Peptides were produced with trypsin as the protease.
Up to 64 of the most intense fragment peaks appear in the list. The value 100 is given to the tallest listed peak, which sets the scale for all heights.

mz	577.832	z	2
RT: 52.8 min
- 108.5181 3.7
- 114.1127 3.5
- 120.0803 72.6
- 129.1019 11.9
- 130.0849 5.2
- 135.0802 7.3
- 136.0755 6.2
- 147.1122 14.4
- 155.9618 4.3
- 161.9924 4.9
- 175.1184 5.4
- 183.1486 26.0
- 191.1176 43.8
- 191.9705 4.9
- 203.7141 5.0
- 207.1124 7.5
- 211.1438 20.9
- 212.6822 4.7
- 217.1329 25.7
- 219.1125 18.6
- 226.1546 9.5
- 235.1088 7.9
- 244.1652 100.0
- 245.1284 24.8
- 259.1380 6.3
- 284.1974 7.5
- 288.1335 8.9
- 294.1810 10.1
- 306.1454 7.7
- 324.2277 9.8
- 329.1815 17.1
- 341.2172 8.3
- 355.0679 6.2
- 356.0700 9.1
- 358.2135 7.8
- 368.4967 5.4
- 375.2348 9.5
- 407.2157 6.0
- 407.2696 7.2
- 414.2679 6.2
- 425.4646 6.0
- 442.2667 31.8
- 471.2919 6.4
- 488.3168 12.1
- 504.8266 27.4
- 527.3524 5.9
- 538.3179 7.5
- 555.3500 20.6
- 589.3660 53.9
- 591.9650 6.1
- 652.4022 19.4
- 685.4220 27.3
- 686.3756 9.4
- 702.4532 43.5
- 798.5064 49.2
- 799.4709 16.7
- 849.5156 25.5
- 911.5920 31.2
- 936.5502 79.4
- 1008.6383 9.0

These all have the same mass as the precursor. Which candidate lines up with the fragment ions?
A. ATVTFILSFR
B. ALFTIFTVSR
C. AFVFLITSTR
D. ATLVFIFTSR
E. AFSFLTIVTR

E = AFSFLTIVTR. In terms of matched b and y ions, the counts are 1 for A, 1 for B, 3 for C, 1 for D and 9 for E.

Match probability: 99%
Marked peaks:
ion	m/z
F immonium	120.0803
y1	175.1184
a2	191.1176
int(FS-CO)	207.1124
b2	219.1125
int(FS)	235.1088
y2-NH3	259.1380
b3-H2O	288.1335
b3	306.1454
y3-NH3	358.2135
y3	375.2348
y4-NH3	471.2919
y4	488.3168
y5	589.3660
y6-NH3	685.4220
y6	702.4532
y7	849.5156
y8	936.5502
Likely also present: FPILTNLIPK (2+, m/z 578.36): y1 147.1122, y2 244.1652, b2 245.1284, y7 798.5064, b7 799.4709, y8 911.5920, y9 1008.6383